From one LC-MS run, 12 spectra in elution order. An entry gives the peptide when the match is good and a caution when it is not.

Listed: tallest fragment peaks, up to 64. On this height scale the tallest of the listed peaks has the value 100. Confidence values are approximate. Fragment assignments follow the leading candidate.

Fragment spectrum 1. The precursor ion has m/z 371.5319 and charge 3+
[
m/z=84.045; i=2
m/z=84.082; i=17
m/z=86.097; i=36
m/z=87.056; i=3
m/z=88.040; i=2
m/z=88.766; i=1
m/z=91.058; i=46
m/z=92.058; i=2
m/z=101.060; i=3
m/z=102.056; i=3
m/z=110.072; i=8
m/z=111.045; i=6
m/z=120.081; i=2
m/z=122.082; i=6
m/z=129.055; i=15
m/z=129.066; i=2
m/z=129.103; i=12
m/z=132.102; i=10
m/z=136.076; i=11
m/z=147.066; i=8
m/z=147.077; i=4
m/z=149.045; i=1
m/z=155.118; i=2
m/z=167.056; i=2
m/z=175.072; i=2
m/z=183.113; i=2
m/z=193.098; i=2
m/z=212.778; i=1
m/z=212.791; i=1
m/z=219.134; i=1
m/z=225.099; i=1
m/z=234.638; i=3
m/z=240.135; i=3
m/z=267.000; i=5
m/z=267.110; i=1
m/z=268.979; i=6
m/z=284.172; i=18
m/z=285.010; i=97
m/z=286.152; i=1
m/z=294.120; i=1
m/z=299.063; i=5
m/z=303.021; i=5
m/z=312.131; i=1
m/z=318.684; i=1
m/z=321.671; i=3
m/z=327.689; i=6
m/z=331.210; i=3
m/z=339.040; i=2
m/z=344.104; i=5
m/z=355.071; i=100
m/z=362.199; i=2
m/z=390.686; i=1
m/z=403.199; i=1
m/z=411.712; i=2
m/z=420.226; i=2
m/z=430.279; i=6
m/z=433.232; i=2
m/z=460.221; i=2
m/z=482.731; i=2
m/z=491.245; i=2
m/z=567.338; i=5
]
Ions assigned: no assignments
Best hit: no confident match

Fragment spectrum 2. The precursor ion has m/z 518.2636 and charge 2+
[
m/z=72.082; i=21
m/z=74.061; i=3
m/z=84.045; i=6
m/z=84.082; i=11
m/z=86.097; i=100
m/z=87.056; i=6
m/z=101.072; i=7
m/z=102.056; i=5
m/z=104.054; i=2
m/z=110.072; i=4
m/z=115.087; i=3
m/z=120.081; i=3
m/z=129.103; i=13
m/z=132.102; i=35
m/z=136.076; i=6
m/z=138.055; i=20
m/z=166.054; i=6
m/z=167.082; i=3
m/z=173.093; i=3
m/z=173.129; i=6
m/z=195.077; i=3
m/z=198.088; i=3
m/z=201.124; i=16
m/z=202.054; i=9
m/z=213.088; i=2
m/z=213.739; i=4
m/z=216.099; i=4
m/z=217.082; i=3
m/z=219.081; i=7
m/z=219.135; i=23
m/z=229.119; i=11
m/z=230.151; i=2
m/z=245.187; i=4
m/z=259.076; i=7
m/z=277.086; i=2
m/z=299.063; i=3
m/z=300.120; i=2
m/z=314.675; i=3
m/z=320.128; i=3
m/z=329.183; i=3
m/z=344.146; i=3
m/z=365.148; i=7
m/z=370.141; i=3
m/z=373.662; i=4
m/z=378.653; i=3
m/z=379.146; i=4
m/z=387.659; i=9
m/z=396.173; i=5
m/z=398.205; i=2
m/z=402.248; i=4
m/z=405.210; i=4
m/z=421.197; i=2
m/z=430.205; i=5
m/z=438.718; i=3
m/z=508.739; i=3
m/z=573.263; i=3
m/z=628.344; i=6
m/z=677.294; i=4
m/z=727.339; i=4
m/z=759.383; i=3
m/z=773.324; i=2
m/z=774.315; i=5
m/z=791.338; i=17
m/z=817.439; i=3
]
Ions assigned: 132.102 [y1] | 245.187 [y2] | 817.439 [y7] | 219.081 [b2] | 320.128 [b3] | 677.294 [b6] | 791.338 [b7] | 396.173 [b7++] | 727.339 [b7-CH4SO] | 773.324 [b7-H2O] | 774.315 [b7-NH3] | 387.659 [b7-NH3++] | 230.151 [int. TK] | 74.061 [imm(T)] | 84.082 [imm(K-NH3)] | 86.097 [imm(L/I)] | 87.056 [imm(N)] | 104.054 [imm(M)]
Best hit: AM[+15.9949]TKDNNLL
Conf.: 90%
Not ruled out: none
Calculated mass: 1034.5066 Da; Error: +5.8 ppm; Matched intensity: 46%

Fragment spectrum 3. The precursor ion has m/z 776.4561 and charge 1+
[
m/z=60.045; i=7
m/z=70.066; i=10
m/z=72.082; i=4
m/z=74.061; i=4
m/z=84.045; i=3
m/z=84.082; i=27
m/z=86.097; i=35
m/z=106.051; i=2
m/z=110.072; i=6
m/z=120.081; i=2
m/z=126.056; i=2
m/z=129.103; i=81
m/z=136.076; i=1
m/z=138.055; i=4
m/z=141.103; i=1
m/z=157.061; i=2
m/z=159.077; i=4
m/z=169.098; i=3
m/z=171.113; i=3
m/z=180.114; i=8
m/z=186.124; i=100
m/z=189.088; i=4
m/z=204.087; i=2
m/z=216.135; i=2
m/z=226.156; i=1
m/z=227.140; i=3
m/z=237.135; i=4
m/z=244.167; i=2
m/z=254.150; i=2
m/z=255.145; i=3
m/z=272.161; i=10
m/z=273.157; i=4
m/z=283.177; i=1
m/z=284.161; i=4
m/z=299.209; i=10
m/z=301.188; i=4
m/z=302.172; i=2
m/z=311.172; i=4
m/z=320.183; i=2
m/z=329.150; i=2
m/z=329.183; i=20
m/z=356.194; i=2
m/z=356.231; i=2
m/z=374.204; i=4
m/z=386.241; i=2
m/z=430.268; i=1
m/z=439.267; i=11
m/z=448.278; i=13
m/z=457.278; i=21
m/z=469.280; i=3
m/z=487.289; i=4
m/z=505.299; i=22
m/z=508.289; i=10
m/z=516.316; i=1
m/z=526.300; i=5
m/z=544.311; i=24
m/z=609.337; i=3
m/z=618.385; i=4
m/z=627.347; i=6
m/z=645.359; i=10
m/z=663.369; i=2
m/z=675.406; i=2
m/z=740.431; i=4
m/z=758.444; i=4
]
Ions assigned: 320.183 [y3] | 448.278 [y4] | 505.299 [y5] | 618.385 [y6] | 675.406 [y7] | 159.077 [b2] | 272.161 [b3] | 329.183 [b4] | 457.278 [b5] | 544.311 [b6] | 645.359 [b7] | 302.172 [y3-H2O] | 430.268 [y4-H2O] | 487.289 [y5-H2O] | 311.172 [b4-H2O] | 439.267 [b5-H2O] | 526.300 [b6-H2O] | 627.347 [b7-H2O] | 74.061 [a1] | 244.167 [a3] | 301.188 [a4] | 516.316 [a6] | 758.444 [precursor-H2O] | 255.145 [int. GKS-H2O] | 273.157 [int. GKS] | 299.209 [int. LGK] | 356.231 [int. GLGK] | 374.204 [int. GKST] | 386.241 [int. LGKS] | 60.045 [imm(S)] | 84.082 [imm(K-NH3)] | 86.097 [imm(L/I)]
Best hit: TGLGKSTL
Conf.: 50%
Not ruled out: TGIGKSTL [50%]
The sequence fits with Ile and with Leu.

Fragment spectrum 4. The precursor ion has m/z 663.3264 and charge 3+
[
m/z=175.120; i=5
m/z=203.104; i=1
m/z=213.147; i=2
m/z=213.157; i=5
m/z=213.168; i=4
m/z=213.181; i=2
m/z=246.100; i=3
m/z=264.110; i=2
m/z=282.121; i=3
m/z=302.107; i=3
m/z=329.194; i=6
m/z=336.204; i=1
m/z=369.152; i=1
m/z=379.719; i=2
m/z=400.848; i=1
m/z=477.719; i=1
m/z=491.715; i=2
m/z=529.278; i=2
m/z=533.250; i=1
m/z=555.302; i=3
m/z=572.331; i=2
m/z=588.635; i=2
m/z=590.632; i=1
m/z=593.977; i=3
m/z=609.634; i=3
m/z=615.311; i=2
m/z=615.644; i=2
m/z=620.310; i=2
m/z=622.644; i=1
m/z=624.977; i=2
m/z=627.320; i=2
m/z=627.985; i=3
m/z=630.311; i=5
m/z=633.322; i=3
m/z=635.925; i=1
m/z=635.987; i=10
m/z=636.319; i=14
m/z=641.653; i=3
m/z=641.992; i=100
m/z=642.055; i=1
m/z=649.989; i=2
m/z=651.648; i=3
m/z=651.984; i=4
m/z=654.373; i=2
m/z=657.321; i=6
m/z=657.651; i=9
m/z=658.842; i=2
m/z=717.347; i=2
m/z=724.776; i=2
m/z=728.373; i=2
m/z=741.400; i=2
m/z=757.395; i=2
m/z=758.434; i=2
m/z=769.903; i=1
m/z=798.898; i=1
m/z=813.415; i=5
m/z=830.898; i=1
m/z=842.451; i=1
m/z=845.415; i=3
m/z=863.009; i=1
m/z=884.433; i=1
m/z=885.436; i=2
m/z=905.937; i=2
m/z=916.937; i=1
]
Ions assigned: no assignments
Best hit: unassigned

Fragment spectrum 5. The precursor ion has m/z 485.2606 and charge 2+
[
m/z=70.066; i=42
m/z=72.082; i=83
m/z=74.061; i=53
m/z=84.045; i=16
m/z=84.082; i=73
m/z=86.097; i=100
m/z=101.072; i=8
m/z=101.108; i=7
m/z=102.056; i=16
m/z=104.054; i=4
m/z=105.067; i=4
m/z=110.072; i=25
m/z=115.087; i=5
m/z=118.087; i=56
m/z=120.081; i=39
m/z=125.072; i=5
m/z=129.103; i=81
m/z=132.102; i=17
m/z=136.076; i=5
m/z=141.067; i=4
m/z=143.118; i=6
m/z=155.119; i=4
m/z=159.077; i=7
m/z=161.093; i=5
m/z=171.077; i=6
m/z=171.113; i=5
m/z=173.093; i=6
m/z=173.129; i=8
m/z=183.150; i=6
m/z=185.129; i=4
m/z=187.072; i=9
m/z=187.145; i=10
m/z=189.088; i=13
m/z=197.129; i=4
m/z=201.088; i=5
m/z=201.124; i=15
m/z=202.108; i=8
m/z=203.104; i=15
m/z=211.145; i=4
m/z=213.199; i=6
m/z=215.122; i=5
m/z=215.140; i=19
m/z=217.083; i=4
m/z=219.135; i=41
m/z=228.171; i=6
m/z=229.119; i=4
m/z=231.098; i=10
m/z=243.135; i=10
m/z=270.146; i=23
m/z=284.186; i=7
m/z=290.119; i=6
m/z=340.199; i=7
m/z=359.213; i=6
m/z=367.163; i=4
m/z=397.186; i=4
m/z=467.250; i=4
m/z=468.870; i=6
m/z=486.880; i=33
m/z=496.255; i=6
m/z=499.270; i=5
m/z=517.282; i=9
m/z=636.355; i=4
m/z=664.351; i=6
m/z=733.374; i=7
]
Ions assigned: 118.087 [y1] | 219.135 [y2] | 228.171 [b2] | 359.213 [b3] | 517.282 [b5] | 664.351 [b6] | 201.124 [y2-H2O] | 211.145 [b2-NH3] | 499.270 [b5-H2O] | 733.374 [b7-H2O] | 101.108 [a1] | 636.355 [a6] | 290.119 [int. MGT] | 72.082 [imm(V)] | 74.061 [imm(T)] | 84.082 [imm(K-NH3)] | 104.054 [imm(M)] | 120.081 [imm(F)]
Best hit: KVMGTFSTV
Conf.: 98%
Not ruled out: none
Calculated mass: 968.5001 Da; Error: +6.7 ppm; Matched intensity: 41%

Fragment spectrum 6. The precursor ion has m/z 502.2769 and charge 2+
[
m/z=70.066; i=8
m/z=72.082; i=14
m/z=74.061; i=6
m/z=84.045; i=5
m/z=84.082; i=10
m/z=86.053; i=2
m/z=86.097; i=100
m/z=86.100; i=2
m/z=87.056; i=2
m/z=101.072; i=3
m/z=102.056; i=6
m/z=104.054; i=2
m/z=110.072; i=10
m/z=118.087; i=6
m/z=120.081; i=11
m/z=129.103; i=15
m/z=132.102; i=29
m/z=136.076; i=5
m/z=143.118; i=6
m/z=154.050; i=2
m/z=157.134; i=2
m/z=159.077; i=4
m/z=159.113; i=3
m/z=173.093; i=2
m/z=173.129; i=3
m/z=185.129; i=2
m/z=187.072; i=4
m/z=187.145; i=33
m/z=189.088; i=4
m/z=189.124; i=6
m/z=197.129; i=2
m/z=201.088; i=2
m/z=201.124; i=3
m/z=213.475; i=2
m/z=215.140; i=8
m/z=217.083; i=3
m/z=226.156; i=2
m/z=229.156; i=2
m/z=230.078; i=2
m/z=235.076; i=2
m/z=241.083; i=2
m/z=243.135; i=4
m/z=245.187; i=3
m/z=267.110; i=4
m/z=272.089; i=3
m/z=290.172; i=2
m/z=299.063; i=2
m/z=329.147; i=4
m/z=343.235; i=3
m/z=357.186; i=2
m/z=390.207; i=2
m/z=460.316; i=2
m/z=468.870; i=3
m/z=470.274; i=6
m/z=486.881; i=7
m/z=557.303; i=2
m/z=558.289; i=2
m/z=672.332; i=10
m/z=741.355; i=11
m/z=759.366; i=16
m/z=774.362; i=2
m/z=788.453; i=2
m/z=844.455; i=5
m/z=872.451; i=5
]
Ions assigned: no assignments
Best hit: not identified

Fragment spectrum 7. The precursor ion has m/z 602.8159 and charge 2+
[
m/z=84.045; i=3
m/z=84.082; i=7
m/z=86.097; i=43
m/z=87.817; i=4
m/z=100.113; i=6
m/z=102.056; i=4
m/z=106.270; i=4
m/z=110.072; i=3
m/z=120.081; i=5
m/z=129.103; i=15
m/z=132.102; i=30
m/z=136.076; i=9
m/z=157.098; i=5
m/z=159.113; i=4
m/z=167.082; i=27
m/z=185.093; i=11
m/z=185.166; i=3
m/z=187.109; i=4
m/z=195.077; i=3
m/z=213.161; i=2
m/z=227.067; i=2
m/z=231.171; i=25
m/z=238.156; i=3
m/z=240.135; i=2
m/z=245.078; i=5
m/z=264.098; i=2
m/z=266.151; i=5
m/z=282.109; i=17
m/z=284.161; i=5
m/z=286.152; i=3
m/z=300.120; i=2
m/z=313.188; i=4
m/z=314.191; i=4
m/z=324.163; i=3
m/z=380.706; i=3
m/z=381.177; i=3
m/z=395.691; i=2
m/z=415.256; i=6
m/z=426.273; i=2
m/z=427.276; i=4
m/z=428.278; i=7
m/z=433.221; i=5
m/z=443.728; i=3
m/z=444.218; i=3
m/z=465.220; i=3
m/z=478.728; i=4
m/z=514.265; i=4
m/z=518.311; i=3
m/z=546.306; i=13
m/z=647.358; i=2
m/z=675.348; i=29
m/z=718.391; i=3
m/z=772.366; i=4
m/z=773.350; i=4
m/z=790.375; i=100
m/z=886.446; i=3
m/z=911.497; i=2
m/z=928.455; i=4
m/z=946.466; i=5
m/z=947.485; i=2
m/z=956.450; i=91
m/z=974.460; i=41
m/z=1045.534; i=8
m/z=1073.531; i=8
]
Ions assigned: no assignments
Best hit: no peptide assigned

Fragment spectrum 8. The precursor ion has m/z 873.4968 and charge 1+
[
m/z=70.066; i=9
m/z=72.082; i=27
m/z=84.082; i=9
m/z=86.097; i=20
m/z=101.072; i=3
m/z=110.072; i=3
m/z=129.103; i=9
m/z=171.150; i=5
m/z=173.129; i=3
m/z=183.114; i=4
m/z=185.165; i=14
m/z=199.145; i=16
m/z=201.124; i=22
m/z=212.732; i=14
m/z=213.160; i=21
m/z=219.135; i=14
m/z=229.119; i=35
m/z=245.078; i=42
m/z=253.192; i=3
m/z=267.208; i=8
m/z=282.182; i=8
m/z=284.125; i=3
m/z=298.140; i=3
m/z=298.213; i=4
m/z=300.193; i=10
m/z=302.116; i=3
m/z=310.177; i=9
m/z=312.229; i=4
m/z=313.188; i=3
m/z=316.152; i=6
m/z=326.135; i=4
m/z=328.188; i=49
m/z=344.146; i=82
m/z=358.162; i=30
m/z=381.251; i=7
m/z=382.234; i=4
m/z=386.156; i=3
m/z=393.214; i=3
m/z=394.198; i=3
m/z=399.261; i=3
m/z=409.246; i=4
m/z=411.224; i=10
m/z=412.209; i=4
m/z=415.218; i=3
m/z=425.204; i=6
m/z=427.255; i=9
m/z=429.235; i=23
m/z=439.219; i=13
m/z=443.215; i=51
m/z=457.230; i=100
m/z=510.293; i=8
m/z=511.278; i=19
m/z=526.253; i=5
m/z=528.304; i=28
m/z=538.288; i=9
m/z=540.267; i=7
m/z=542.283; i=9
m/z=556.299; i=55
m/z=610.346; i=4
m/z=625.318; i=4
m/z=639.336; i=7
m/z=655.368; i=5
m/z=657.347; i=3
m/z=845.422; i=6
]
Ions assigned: 219.135 [y2] | 213.160 [b2] | 328.188 [b3] | 457.230 [b4] | 556.299 [b5] | 655.368 [b6] | 201.124 [y2-H2O] | 399.261 [y4-H2O] | 528.304 [y5-H2O] | 439.219 [b4-H2O] | 538.288 [b5-H2O] | 185.165 [a2] | 300.193 [a3] | 429.235 [a4] | 171.150 [int. VV-CO] | 199.145 [int. VV] | 229.119 [int. LD] | 245.078 [int. DE] | 326.135 [int. DEV-H2O] | 344.146 [int. DEV] | 358.162 [int. LDE] | 443.215 [int. DEVV] | 72.082 [imm(V)] | 86.097 [imm(L/I)]
Best hit: VLDEVVTV
Conf.: 60%
Not ruled out: DLVEVVLS [30%]
The evidence is split between these peptides.

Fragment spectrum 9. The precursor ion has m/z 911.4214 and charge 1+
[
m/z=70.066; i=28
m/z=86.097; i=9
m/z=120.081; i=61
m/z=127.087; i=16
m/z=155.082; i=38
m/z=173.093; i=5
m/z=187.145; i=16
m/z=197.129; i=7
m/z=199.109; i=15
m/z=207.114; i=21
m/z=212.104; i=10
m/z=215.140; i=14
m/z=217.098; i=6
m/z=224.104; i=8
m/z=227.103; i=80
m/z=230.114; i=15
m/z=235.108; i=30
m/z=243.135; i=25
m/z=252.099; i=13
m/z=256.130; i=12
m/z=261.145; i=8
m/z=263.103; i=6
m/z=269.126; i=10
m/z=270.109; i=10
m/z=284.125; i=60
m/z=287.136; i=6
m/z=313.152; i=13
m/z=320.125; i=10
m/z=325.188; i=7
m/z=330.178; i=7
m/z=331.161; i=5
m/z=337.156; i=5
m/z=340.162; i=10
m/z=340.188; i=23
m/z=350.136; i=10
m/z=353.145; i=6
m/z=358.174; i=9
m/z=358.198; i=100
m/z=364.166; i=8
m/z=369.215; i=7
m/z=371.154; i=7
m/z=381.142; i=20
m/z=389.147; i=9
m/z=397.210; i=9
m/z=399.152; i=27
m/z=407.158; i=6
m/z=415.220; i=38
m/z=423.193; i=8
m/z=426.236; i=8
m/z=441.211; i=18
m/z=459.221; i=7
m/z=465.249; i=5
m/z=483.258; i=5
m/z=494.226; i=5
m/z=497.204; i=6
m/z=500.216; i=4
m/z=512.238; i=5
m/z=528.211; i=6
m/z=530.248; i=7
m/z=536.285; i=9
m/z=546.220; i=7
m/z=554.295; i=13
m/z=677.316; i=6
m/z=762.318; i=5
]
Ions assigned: 261.145 [y2] | 358.198 [y3] | 415.220 [y4] | 530.248 [y5] | 677.316 [y6] | 235.108 [b2] | 497.204 [b4] | 243.135 [y2-H2O] | 340.188 [y3-H2O] | 397.210 [y4-H2O] | 512.238 [y5-H2O] | 762.318 [b7-H2O] | 207.114 [a2] | 270.109 [int. DGP] | 284.125 [int. GPE] | 320.125 [int. FDG] | 350.136 [int. SFD] | 399.152 [int. DGPE] | 407.158 [int. SFDG] | 70.066 [imm(P)] | 86.097 [imm(L/I)] | 120.081 [imm(F)]
Best hit: FSFDGPEI
Conf.: 95%
Not ruled out: none
Calculated mass: 910.4072 Da; Error: +7.5 ppm; Matched intensity: 51%

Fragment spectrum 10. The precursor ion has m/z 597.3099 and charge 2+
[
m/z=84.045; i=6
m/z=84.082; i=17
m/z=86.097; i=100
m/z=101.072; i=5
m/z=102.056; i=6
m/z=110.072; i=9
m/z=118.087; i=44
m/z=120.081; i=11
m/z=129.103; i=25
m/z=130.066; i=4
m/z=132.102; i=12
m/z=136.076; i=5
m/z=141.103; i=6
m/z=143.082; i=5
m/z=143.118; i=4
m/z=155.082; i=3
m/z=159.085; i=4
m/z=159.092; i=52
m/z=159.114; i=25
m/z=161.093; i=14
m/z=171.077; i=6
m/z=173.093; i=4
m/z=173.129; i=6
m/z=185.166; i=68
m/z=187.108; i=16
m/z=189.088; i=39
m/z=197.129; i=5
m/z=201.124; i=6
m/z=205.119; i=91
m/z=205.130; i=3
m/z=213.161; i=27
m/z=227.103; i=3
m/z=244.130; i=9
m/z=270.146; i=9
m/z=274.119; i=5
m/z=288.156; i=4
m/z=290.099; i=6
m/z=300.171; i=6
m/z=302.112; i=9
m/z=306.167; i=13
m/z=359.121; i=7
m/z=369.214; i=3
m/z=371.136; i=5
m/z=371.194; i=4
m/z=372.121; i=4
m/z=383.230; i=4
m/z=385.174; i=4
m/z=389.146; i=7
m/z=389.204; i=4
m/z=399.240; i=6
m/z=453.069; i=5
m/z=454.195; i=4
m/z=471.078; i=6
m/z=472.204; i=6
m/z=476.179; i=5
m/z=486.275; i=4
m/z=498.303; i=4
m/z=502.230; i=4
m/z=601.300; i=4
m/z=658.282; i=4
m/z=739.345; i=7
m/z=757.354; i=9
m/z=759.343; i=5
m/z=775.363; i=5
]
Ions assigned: 118.087 [y1] | 205.119 [y2] | 306.167 [y3] | 213.161 [b2] | 399.240 [b3] | 486.275 [b4] | 601.300 [b5] | 775.363 [b7] | 187.108 [y2-H2O] | 288.156 [y3-H2O] | 757.354 [b7-H2O] | 185.166 [a2] | 161.093 [int. TS-CO] | 171.077 [int. TS-H2O] | 173.129 [int. SI-CO] | 189.088 [int. TS] | 201.124 [int. SI] | 274.119 [int. WS] | 290.099 [int. SDS] | 300.171 [int. LW] | 371.136 [int. WSD-H2O] | 389.146 [int. WSD] | 389.204 [int. SSIT] | 476.179 [int. WSDS] | 502.230 [int. LWSD] | 86.097 [imm(L/I)] | 159.092 [imm(W)]
Best hit: VLWSDSSITSV
Conf.: 99%
Not ruled out: none
Calculated mass: 1192.5976 Da; Error: +6.4 ppm; Matched intensity: 68%

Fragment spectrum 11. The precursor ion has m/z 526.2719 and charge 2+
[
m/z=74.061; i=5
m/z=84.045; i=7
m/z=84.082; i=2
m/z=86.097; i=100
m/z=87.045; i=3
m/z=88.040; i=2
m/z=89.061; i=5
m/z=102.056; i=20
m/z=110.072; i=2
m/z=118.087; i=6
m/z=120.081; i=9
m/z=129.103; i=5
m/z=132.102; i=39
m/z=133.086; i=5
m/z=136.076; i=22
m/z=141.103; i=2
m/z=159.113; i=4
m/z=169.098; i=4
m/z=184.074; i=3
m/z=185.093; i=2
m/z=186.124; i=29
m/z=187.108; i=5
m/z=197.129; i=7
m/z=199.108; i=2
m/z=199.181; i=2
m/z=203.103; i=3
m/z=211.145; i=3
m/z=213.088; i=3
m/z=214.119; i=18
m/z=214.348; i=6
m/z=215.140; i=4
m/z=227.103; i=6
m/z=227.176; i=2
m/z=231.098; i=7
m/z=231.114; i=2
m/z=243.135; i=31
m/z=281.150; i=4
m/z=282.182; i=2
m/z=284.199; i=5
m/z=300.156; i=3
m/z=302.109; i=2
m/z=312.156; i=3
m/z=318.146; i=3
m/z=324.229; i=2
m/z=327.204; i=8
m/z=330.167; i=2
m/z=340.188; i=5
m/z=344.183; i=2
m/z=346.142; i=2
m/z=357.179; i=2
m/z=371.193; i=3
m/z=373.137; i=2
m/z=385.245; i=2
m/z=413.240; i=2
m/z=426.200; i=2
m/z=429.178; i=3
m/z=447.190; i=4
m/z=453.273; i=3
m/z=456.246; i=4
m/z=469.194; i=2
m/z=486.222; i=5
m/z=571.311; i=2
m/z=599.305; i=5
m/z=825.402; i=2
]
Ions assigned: 132.102 [y1] | 243.135 [b2] | 357.179 [b3] | 486.222 [b4] | 599.305 [b5] | 469.194 [b4-NH3] | 102.056 [a1] | 215.140 [a2] | 571.311 [a5] | 74.061 [imm(T)] | 84.045 [imm(E-H2O)] | 86.097 [imm(L/I)] | 136.076 [imm(Y)]
Best hit: ELNELYTGL
Conf.: 25%
Not ruled out: anything else [75%]

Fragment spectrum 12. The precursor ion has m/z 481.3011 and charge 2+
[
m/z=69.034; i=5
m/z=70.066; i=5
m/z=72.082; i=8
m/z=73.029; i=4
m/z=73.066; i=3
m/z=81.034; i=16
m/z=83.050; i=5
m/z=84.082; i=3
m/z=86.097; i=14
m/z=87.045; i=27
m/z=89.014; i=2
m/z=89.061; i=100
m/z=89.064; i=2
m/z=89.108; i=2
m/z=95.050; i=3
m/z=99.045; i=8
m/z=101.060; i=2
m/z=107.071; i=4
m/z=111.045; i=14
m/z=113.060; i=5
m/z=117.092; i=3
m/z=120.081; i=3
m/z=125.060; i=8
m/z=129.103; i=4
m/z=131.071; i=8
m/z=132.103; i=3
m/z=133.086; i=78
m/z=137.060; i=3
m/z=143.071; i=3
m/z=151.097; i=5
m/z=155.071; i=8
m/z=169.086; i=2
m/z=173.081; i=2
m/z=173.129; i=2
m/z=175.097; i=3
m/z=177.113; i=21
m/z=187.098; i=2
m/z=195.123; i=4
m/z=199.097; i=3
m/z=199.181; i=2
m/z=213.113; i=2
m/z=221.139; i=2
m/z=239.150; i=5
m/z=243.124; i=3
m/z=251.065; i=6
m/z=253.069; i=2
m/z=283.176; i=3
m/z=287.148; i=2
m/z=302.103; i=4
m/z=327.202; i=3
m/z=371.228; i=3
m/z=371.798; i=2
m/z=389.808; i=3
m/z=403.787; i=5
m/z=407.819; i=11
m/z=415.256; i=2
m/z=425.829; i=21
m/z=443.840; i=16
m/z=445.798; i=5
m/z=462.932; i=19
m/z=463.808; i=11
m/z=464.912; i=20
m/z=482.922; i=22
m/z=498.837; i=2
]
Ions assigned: no assignments
Best hit: no peptide assigned

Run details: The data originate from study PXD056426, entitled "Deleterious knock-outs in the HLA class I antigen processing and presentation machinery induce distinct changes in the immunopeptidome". Origin (species): Homo sapiens. Sample details: strain: HAP1; material: cultured cells; extract: HLA class I immunopeptides (W6/32 immunoprecipitation). No digest: the peptides were measured without adding a protease. Spectra from Q Exactive HF, fragmentation method HCD.